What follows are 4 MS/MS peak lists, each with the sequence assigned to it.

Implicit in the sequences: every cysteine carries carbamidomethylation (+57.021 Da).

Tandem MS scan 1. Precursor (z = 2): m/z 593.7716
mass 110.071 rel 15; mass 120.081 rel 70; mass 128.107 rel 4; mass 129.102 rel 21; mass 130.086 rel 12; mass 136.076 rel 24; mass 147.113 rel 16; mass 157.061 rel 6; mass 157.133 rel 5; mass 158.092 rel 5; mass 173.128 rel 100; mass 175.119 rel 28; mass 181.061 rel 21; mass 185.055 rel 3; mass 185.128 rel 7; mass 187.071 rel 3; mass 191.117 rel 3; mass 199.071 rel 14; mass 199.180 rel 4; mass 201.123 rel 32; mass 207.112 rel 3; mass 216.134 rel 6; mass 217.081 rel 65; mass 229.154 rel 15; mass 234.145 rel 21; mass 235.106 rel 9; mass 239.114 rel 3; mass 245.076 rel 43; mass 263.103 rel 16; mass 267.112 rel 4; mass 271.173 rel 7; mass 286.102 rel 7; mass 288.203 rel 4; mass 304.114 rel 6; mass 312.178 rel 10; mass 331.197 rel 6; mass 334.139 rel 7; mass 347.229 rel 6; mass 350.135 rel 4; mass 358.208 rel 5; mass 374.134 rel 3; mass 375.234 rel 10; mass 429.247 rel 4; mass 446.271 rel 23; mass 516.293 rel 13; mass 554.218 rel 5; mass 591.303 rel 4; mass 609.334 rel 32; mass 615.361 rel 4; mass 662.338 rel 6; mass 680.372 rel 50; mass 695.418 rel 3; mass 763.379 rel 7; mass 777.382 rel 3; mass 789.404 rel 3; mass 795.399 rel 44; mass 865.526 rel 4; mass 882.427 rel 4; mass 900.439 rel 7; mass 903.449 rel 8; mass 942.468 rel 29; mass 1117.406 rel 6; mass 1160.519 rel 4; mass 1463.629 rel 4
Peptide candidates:
#1 DEFDAYASIR: secure, 99%
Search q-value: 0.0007 | Order not fixed by the main ion series: D1-E2
What each peak is:
mass 110.071 rel 15 annotation unassigned; mass 120.081 rel 70 annotation F immonium; mass 128.107 rel 4 annotation unassigned; mass 129.102 rel 21 annotation unassigned; mass 130.086 rel 12 annotation unassigned; mass 136.076 rel 24 annotation Y immonium; mass 147.113 rel 16 annotation unassigned; mass 157.061 rel 6 annotation unassigned; mass 157.133 rel 5 annotation unassigned; mass 158.092 rel 5 annotation y1-NH3; mass 173.128 rel 100 annotation SI-CO internal; mass 175.119 rel 28 annotation y1; mass 181.061 rel 21 annotation unassigned; mass 185.055 rel 3 annotation unassigned; mass 185.128 rel 7 annotation unassigned; mass 187.071 rel 3 annotation DA internal; mass 191.117 rel 3 annotation unassigned; mass 199.071 rel 14 annotation unassigned; mass 199.180 rel 4 annotation unassigned; mass 201.123 rel 32 annotation SI internal; mass 207.112 rel 3 annotation AY-CO internal; mass 216.134 rel 6 annotation unassigned; mass 217.081 rel 65 annotation a2; mass 229.154 rel 15 annotation unassigned; mass 234.145 rel 21 annotation unassigned; mass 235.106 rel 9 annotation AY internal; mass 239.114 rel 3 annotation unassigned; mass 245.076 rel 43 annotation b2; mass 263.103 rel 16 annotation FD internal; mass 267.112 rel 4 annotation unassigned; mass 271.173 rel 7 annotation y2-NH3; mass 286.102 rel 7 annotation unassigned; mass 288.203 rel 4 annotation y2; mass 304.114 rel 6 annotation unassigned; mass 312.178 rel 10 annotation unassigned; mass 331.197 rel 6 annotation unassigned; mass 334.139 rel 7 annotation FDA internal; mass 347.229 rel 6 annotation unassigned; mass 350.135 rel 4 annotation DAY internal; mass 358.208 rel 5 annotation y3-NH3; mass 374.134 rel 3 annotation b3-H2O; mass 375.234 rel 10 annotation y3; mass 429.247 rel 4 annotation y4-NH3; mass 446.271 rel 23 annotation y4; mass 516.293 rel 13 annotation unassigned; mass 554.218 rel 5 annotation unassigned; mass 591.303 rel 4 annotation unassigned; mass 609.334 rel 32 annotation y5; mass 615.361 rel 4 annotation unassigned; mass 662.338 rel 6 annotation unassigned; mass 680.372 rel 50 annotation y6; mass 695.418 rel 3 annotation unassigned; mass 763.379 rel 7 annotation unassigned; mass 777.382 rel 3 annotation y7-H2O; mass 789.404 rel 3 annotation unassigned; mass 795.399 rel 44 annotation y7; mass 865.526 rel 4 annotation unassigned; mass 882.427 rel 4 annotation unassigned; mass 900.439 rel 7 annotation unassigned; mass 903.449 rel 8 annotation unassigned; mass 942.468 rel 29 annotation y8; mass 1117.406 rel 6 annotation unassigned; mass 1160.519 rel 4 annotation unassigned; mass 1463.629 rel 4 annotation unassigned

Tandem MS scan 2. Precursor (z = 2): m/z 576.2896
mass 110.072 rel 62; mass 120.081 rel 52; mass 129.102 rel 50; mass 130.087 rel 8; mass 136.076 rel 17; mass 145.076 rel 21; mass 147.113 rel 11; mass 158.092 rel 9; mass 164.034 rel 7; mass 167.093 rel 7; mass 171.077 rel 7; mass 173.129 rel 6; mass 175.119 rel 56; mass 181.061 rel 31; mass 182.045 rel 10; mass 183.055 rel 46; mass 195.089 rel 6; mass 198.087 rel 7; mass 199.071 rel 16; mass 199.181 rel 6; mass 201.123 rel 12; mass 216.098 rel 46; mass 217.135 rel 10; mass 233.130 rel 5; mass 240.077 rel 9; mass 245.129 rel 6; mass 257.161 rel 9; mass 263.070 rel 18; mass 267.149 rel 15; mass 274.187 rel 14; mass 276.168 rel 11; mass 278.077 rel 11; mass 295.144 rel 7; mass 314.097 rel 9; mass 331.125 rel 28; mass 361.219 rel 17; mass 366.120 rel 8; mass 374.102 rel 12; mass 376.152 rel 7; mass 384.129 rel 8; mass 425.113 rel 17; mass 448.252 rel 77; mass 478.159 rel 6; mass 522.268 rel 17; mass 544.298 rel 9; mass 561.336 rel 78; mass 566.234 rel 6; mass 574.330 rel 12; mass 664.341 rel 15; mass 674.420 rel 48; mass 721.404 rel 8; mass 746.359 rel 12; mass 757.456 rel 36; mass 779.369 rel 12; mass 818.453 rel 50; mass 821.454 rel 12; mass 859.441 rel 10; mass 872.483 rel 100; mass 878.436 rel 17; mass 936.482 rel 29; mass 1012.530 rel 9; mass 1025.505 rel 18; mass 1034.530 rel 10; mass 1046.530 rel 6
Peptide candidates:
#1 SQDM[Oxidation]LLSSVR: secure, 99%
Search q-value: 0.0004 | Order not fixed by the main ion series: S1-Q2
What each peak is:
mass 110.072 rel 62 annotation unassigned; mass 120.081 rel 52 annotation unassigned; mass 129.102 rel 50 annotation unassigned; mass 130.087 rel 8 annotation unassigned; mass 136.076 rel 17 annotation unassigned; mass 145.076 rel 21 annotation unassigned; mass 147.113 rel 11 annotation unassigned; mass 158.092 rel 9 annotation y1-NH3; mass 164.034 rel 7 annotation unassigned; mass 167.093 rel 7 annotation unassigned; mass 171.077 rel 7 annotation unassigned; mass 173.129 rel 6 annotation unassigned; mass 175.119 rel 56 annotation y1; mass 181.061 rel 31 annotation unassigned; mass 182.045 rel 10 annotation unassigned; mass 183.055 rel 46 annotation unassigned; mass 195.089 rel 6 annotation unassigned; mass 198.087 rel 7 annotation b2-H2O; mass 199.071 rel 16 annotation b2-NH3; mass 199.181 rel 6 annotation unassigned; mass 201.123 rel 12 annotation unassigned; mass 216.098 rel 46 annotation b2; mass 217.135 rel 10 annotation unassigned; mass 233.130 rel 5 annotation unassigned; mass 240.077 rel 9 annotation unassigned; mass 245.129 rel 6 annotation unassigned; mass 257.161 rel 9 annotation y2-NH3; mass 263.070 rel 18 annotation unassigned; mass 267.149 rel 15 annotation unassigned; mass 274.187 rel 14 annotation y2; mass 276.168 rel 11 annotation unassigned; mass 278.077 rel 11 annotation unassigned; mass 295.144 rel 7 annotation unassigned; mass 314.097 rel 9 annotation b3-NH3; mass 331.125 rel 28 annotation b3; mass 361.219 rel 17 annotation y3; mass 366.120 rel 8 annotation unassigned; mass 374.102 rel 12 annotation unassigned; mass 376.152 rel 7 annotation DM[Oxidation]L internal; mass 384.129 rel 8 annotation unassigned; mass 425.113 rel 17 annotation unassigned; mass 448.252 rel 77 annotation y4; mass 478.159 rel 6 annotation b4; mass 522.268 rel 17 annotation unassigned; mass 544.298 rel 9 annotation unassigned; mass 561.336 rel 78 annotation y5; mass 566.234 rel 6 annotation unassigned; mass 574.330 rel 12 annotation unassigned; mass 664.341 rel 15 annotation unassigned; mass 674.420 rel 48 annotation y6; mass 721.404 rel 8 annotation unassigned; mass 746.359 rel 12 annotation unassigned; mass 757.456 rel 36 annotation y7-CH4SO; mass 779.369 rel 12 annotation unassigned; mass 818.453 rel 50 annotation unassigned; mass 821.454 rel 12 annotation y7; mass 859.441 rel 10 annotation unassigned; mass 872.483 rel 100 annotation y8-CH4SO; mass 878.436 rel 17 annotation unassigned; mass 936.482 rel 29 annotation y8; mass 1012.530 rel 9 annotation unassigned; mass 1025.505 rel 18 annotation unassigned; mass 1034.530 rel 10 annotation unassigned; mass 1046.530 rel 6 annotation y9-H2O

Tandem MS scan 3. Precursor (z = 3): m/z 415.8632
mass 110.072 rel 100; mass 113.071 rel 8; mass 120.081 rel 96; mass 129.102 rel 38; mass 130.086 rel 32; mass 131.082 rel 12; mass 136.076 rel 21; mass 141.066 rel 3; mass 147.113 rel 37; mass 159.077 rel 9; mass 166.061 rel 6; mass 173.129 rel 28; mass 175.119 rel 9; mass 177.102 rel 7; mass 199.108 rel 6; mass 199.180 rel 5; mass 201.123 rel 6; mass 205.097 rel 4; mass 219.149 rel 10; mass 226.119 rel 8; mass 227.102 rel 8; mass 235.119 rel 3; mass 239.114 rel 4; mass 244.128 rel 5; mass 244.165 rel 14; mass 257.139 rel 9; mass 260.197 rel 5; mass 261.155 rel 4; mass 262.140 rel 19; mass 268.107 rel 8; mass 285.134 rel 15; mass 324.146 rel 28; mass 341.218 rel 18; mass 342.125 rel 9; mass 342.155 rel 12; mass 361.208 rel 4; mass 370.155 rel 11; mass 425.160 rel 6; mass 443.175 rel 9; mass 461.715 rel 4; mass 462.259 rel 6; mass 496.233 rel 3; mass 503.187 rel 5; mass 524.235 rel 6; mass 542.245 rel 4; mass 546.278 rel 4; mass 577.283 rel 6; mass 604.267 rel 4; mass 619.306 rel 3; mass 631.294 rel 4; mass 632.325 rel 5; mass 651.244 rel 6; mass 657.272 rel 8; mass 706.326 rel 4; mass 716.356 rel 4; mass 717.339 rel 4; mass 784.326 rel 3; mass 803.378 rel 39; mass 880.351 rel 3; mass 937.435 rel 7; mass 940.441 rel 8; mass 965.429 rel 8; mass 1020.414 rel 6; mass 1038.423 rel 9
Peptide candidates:
#1 TGFHPEDTVDK: secure, 99%
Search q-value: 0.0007 | Order not fixed by the main ion series: T1-G2
What each peak is:
mass 110.072 rel 100 annotation H immonium; mass 113.071 rel 8 annotation unassigned; mass 120.081 rel 96 annotation F immonium; mass 129.102 rel 38 annotation y1-H2O; mass 130.086 rel 32 annotation y1-NH3; mass 131.082 rel 12 annotation a2; mass 136.076 rel 21 annotation unassigned; mass 141.066 rel 3 annotation b2-H2O; mass 147.113 rel 37 annotation y1; mass 159.077 rel 9 annotation b2; mass 166.061 rel 6 annotation unassigned; mass 173.129 rel 28 annotation TV-CO internal; mass 175.119 rel 9 annotation unassigned; mass 177.102 rel 7 annotation GF-CO internal; mass 199.108 rel 6 annotation PE-CO internal; mass 199.180 rel 5 annotation unassigned; mass 201.123 rel 6 annotation TV internal; mass 205.097 rel 4 annotation GF internal; mass 219.149 rel 10 annotation unassigned; mass 226.119 rel 8 annotation unassigned; mass 227.102 rel 8 annotation PE internal; mass 235.119 rel 3 annotation HP internal; mass 239.114 rel 4 annotation unassigned; mass 244.128 rel 5 annotation y2-H2O; mass 244.165 rel 14 annotation unassigned; mass 257.139 rel 9 annotation FH-CO internal; mass 260.197 rel 5 annotation unassigned; mass 261.155 rel 4 annotation unassigned; mass 262.140 rel 19 annotation y2; mass 268.107 rel 8 annotation unassigned; mass 285.134 rel 15 annotation FH internal; mass 324.146 rel 28 annotation unassigned; mass 341.218 rel 18 annotation unassigned; mass 342.125 rel 9 annotation unassigned; mass 342.155 rel 12 annotation GFH internal; mass 361.208 rel 4 annotation y3; mass 370.155 rel 11 annotation unassigned; mass 425.160 rel 6 annotation unassigned; mass 443.175 rel 9 annotation PEDT internal; mass 461.715 rel 4 annotation y8-H2O++; mass 462.259 rel 6 annotation y4; mass 496.233 rel 3 annotation unassigned; mass 503.187 rel 5 annotation unassigned; mass 524.235 rel 6 annotation unassigned; mass 542.245 rel 4 annotation PEDTV internal; mass 546.278 rel 4 annotation unassigned; mass 577.283 rel 6 annotation y5; mass 604.267 rel 4 annotation unassigned; mass 619.306 rel 3 annotation unassigned; mass 631.294 rel 4 annotation unassigned; mass 632.325 rel 5 annotation unassigned; mass 651.244 rel 6 annotation unassigned; mass 657.272 rel 8 annotation PEDTVD internal; mass 706.326 rel 4 annotation y6; mass 716.356 rel 4 annotation unassigned; mass 717.339 rel 4 annotation unassigned; mass 784.326 rel 3 annotation b7; mass 803.378 rel 39 annotation y7; mass 880.351 rel 3 annotation unassigned; mass 937.435 rel 7 annotation unassigned; mass 940.441 rel 8 annotation y8; mass 965.429 rel 8 annotation unassigned; mass 1020.414 rel 6 annotation unassigned; mass 1038.423 rel 9 annotation unassigned

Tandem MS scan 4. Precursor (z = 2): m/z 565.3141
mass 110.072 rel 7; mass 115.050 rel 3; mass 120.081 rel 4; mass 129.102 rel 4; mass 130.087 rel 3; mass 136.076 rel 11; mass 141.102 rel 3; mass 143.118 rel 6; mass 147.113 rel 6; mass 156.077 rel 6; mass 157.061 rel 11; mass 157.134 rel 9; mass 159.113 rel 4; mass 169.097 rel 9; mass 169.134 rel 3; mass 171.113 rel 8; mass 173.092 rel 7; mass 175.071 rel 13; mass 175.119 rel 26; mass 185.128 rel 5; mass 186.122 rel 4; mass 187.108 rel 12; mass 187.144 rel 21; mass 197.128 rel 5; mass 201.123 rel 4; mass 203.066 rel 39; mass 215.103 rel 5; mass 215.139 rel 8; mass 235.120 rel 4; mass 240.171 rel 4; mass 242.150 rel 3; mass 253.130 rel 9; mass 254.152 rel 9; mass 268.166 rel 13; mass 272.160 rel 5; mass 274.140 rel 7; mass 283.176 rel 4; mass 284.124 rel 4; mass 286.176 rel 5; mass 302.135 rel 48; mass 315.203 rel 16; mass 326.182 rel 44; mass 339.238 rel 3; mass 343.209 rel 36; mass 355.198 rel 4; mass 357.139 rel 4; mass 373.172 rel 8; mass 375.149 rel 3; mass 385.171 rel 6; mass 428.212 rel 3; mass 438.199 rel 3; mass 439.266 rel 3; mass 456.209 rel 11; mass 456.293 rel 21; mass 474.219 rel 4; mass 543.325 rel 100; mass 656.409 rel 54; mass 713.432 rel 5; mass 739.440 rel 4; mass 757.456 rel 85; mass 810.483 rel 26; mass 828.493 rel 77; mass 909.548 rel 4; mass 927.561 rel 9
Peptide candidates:
#1 SDVATISLPAR: secure, 99%
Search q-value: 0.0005 | Order not fixed by the main ion series: S1-D2, P9-A10
What each peak is:
mass 110.072 rel 7 annotation unassigned; mass 115.050 rel 3 annotation unassigned; mass 120.081 rel 4 annotation unassigned; mass 129.102 rel 4 annotation unassigned; mass 130.087 rel 3 annotation unassigned; mass 136.076 rel 11 annotation unassigned; mass 141.102 rel 3 annotation PA-CO internal; mass 143.118 rel 6 annotation VA-CO internal; mass 147.113 rel 6 annotation unassigned; mass 156.077 rel 6 annotation unassigned; mass 157.061 rel 11 annotation unassigned; mass 157.134 rel 9 annotation unassigned; mass 159.113 rel 4 annotation unassigned; mass 169.097 rel 9 annotation PA internal; mass 169.134 rel 3 annotation unassigned; mass 171.113 rel 8 annotation VA internal; mass 173.092 rel 7 annotation AT internal; mass 175.071 rel 13 annotation a2; mass 175.119 rel 26 annotation y1; mass 185.128 rel 5 annotation unassigned; mass 186.122 rel 4 annotation unassigned; mass 187.108 rel 12 annotation DV-CO internal; mass 187.144 rel 21 annotation TI-CO internal; mass 197.128 rel 5 annotation TI-H2O internal; mass 201.123 rel 4 annotation IS internal; mass 203.066 rel 39 annotation b2; mass 215.103 rel 5 annotation DV internal; mass 215.139 rel 8 annotation TI internal; mass 235.120 rel 4 annotation unassigned; mass 240.171 rel 4 annotation unassigned; mass 242.150 rel 3 annotation unassigned; mass 253.130 rel 9 annotation unassigned; mass 254.152 rel 9 annotation VAT-H2O internal; mass 268.166 rel 13 annotation ATI-H2O internal; mass 272.160 rel 5 annotation VAT internal; mass 274.140 rel 7 annotation a3; mass 283.176 rel 4 annotation unassigned; mass 284.124 rel 4 annotation b3-H2O; mass 286.176 rel 5 annotation ATI internal; mass 302.135 rel 48 annotation b3; mass 315.203 rel 16 annotation unassigned; mass 326.182 rel 44 annotation y3-NH3; mass 339.238 rel 3 annotation unassigned; mass 343.209 rel 36 annotation y3; mass 355.198 rel 4 annotation unassigned; mass 357.139 rel 4 annotation unassigned; mass 373.172 rel 8 annotation b4; mass 375.149 rel 3 annotation unassigned; mass 385.171 rel 6 annotation unassigned; mass 428.212 rel 3 annotation unassigned; mass 438.199 rel 3 annotation unassigned; mass 439.266 rel 3 annotation y4-NH3; mass 456.209 rel 11 annotation b5-H2O; mass 456.293 rel 21 annotation y4; mass 474.219 rel 4 annotation b5; mass 543.325 rel 100 annotation y5; mass 656.409 rel 54 annotation y6; mass 713.432 rel 5 annotation unassigned; mass 739.440 rel 4 annotation y7-H2O; mass 757.456 rel 85 annotation y7; mass 810.483 rel 26 annotation y8-H2O; mass 828.493 rel 77 annotation y8; mass 909.548 rel 4 annotation y9-H2O; mass 927.561 rel 9 annotation y9

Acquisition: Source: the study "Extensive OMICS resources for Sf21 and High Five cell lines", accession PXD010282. Organisms in this study: Spodoptera frugiperda and Trichoplusia ni. The digestion used trypsin. Where isotope peaks gave a fragment's charge, it was converted to its singly charged m/z.